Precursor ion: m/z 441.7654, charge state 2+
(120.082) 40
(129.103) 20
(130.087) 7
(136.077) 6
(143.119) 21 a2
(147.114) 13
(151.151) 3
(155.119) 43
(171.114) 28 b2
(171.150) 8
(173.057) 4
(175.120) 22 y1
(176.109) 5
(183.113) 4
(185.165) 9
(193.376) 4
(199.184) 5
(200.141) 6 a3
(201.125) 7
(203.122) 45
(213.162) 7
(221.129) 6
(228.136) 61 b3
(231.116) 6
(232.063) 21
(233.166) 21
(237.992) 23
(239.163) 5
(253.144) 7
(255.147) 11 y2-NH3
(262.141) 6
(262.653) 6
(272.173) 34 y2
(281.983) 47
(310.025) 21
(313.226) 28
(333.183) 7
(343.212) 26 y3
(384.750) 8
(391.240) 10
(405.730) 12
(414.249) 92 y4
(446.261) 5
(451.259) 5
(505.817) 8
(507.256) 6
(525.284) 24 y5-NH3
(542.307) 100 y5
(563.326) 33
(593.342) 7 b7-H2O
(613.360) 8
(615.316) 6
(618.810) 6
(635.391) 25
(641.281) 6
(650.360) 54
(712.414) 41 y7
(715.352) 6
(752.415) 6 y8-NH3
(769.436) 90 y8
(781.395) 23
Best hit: LGGLQAAPR (confidence 0.99)
Elemental formula: C38H67N13O11 | Monoisotopic mass: 881.5083 Da | Precursor mass error: +9.0 ppm | Cleavages seen: 8 of 8 | Order not shown by the fragments: none

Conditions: Sampled organism(s): Homo sapiens. Fragment ions were generated by HCD.